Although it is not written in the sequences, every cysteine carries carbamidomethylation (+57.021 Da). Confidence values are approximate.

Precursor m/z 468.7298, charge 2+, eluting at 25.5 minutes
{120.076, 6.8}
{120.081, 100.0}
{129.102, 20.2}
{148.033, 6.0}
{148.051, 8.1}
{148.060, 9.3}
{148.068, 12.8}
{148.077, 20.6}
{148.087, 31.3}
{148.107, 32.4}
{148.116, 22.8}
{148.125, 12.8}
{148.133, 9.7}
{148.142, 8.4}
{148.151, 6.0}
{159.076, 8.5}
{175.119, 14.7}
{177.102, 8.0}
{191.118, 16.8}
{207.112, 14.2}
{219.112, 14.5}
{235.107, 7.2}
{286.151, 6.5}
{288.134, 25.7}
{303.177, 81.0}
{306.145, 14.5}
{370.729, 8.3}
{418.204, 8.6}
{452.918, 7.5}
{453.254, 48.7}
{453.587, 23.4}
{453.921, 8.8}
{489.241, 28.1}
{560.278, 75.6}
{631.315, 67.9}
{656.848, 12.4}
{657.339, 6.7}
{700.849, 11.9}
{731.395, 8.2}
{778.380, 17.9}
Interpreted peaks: 175.119 y1 +R, 303.177 y2 +Q, 418.204 y3 +D, 489.241 y4 +A, 560.278 y5 +A, 631.315 y6 +A, 778.380 y7 +F, 159.076 b2 +AS, 306.145 b3 +F, 286.151 y2-NH3, 288.134 b3-H2O, 191.118 internal FA-CO, 207.112 internal SF-CO, 219.112 internal FA, 235.107 internal SF, 120.081 immonium F
Sequence: ASFAAADQR (99%)
Theoretical neutral mass: 935.4461 Da | Bond coverage: 7 of 8 | Neutral mass: 935.445 Da | Order not fixed by the main ion series: A1-S2

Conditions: The peptides result from digestion with trypsin. MS used: Orbitrap Fusion.